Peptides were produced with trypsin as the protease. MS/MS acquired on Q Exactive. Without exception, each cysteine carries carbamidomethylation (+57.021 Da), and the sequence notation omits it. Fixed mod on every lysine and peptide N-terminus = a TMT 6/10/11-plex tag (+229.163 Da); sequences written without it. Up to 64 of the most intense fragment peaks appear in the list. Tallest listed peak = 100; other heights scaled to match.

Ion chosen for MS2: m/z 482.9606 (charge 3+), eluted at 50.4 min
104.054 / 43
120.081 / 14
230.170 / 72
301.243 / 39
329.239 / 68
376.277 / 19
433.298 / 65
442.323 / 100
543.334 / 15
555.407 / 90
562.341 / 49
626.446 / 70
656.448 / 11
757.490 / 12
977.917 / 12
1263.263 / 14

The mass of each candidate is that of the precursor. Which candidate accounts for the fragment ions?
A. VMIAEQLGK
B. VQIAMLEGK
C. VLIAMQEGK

Final answer: C, VLIAMQEGK. The number of matched b and y ions is 3 for A, 4 for B and 8 for C.

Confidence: almost certain, 99%
Assignments: 442.323 [b2], 555.407 [b3], 230.170 [cleaved tag], 626.446 [b4], 329.239 [b1], 433.298 [y2], 562.341 [y3], 104.054 [immonium M], 301.243 [a1], 376.277 [y1], 757.490 [b5]